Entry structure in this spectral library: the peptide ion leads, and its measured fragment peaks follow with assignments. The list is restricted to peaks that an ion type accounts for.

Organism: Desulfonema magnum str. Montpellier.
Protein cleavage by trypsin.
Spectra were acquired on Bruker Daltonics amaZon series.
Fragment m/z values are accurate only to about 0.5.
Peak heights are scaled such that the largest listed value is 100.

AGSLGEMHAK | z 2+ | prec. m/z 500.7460
- 130.01;3 y1-NH3
- 218.08;3 y2
- 329.11;3 b4
- 393.21;8 y7²⁺
- 427.66;16 b9²⁺ or y8-H2O²⁺
- 486.32;12 y4
- 491.69;100 p-H2O²⁺
- 615.32;3 y5
- 672.32;36 y6
- 783.32;10 b8
- 785.45;12 y7
- 836.41;3 b9-H2O
- 854.34;13 b9
- 872.37;14 y8
- 873.41;2 y8 isotope
- 929.45;15 y9
Probability: 99%

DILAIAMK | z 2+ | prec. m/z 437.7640
- 200.97;48 a2
- 228.98;56 b2
- 278.11;2 y2
- 342.22;15 b3
- 349.23;8 y3
- 413.23;10 b4
- 462.34;6 y4
- 526.32;4 b5
- 533.42;23 y5
- 646.44;100 y6
Probability: 99%